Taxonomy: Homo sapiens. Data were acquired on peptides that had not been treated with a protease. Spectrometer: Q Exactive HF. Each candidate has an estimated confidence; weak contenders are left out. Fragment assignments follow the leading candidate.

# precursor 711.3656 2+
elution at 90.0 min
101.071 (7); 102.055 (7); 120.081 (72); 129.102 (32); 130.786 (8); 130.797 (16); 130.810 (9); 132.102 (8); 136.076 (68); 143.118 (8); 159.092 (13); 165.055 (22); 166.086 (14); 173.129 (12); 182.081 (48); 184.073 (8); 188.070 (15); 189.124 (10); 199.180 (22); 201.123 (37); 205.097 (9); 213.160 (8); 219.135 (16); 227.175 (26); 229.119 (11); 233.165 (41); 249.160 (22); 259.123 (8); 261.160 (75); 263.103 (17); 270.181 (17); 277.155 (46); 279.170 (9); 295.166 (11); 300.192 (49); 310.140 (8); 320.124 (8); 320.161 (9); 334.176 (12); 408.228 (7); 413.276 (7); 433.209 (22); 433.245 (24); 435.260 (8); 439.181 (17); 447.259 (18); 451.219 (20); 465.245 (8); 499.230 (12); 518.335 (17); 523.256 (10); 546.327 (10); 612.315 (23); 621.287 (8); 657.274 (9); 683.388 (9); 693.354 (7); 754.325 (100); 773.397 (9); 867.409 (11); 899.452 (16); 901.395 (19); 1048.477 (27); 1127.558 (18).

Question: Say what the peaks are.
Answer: 182.08 is y1 +Y; 295.17 is y2 +L; 1048.48 is y9; 227.18 is b2 +LL; 899.45 is b8; 1127.56 is b10 +ID; 277.16 is y2-H2O; 199.18 is a2; 310.14 is internal PPD; 439.18 is internal PPDE; 657.27 is internal PDESID; 102.06 is Imm-E; 120.08 is Imm-F; 136.08 is Imm-Y

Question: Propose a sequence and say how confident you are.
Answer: LLFPPDESIDLY (prob. 0.99)

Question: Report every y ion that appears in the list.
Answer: y1, y2 and y9.

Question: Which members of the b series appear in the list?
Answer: b2, b8 and b10.

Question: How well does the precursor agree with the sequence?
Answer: Calculated m/z 711.3636 implies an error of +2.8 ppm.

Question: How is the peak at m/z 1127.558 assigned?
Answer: m/z 1127.558: b10, the first 10 residues (LLFPPDESID), charge 1+.